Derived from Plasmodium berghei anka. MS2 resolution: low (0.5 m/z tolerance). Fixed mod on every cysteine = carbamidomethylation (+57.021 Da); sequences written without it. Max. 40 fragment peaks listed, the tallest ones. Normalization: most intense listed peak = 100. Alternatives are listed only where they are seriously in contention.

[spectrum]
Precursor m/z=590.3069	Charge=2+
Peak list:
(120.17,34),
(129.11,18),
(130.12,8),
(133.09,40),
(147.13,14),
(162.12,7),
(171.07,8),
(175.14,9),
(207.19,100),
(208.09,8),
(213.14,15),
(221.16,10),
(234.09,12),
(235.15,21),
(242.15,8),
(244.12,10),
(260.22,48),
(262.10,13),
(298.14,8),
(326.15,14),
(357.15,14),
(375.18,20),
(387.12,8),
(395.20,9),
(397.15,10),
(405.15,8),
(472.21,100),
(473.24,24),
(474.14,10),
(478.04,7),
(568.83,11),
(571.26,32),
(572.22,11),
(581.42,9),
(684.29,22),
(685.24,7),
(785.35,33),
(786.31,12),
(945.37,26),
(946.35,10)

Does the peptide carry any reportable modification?
No modifications to list.

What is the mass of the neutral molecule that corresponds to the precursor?
1178.599 Da, which is the difference m/z − 1.00728 multiplied by 2.

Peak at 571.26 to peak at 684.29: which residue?
The gap equals 113.03 and corresponds to leucine or isoleucine (L/I), which has a residue mass of 113.08.

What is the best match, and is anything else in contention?
1) SFCTIVPDIK [0.99]

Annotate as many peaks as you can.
[(147.13, "y1"), (260.22, "y2"), (375.18, "y3"), (472.21, "y4"), (571.26, "y5"), (684.29, "y6"), (785.35, "y7"), (945.37, "y8"), (235.15, "b2"), (395.20, "b3"), (129.11, "y1-H2O"), (242.15, "y2-H2O"), (357.15, "y3-H2O"), (478.04, "b4-H2O"), (207.19, "a2"), (581.42, "precursor-H2O++"), (120.17, "imm. F"), (473.24, "y4 M+1"), (572.22, "y5 M+1"), (685.24, "y6 M+1"), (786.31, "y7 M+1"), (946.35, "y8 M+1")]

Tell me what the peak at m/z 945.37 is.
For m/z 945.37, the assignment is y8: the last 8 residues (CTIVPDIK), charge 1+.